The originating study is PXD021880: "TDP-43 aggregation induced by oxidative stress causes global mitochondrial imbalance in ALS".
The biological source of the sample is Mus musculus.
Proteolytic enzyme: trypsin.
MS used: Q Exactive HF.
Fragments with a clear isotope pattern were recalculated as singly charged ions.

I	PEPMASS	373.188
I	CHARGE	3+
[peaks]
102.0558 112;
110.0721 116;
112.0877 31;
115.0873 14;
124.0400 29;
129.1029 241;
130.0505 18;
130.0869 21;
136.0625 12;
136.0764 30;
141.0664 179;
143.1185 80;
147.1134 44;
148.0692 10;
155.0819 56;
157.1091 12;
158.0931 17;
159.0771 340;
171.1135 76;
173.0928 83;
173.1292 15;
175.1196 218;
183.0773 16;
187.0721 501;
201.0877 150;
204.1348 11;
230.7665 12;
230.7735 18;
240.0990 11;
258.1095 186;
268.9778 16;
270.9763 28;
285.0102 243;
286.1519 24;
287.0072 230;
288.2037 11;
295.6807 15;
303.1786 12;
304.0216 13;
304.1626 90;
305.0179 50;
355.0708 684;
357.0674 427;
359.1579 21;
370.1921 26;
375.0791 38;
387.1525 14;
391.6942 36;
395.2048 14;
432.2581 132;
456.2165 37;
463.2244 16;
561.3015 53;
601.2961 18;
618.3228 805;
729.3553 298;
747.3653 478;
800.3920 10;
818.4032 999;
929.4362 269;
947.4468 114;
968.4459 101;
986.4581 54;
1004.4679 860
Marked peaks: 175.12 -> y1, 304.16 -> y2, 432.26 -> y3, 561.30 -> y4, 618.32 -> y5, 747.37 -> y6, 818.40 -> y7, 947.45 -> y8, 1004.47 -> y9, 171.11 -> b2, 157.11 -> y1-18, 158.09 -> y1-17, 286.15 -> y2-18, 601.30 -> y5-17, 729.36 -> y6-18, 800.39 -> y7-18, 929.44 -> y8-18, 986.46 -> y9-18, 143.12 -> a2, 159.08 -> int. GE-28, 173.09 -> int. EA-28, 183.08 -> int. EA-18, 187.07 -> int. GE, 201.09 -> int. EA, 240.10 -> int. GEA-18, 258.11 -> int. GEA, 387.15 -> int. GEAE, 102.06 -> imm E, 112.09 -> imm R-17
Potential peptides: {"LGEAEGEKER": "99%"}
Molecular formula: C45H76N14O19
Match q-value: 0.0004
Organism: Mus musculus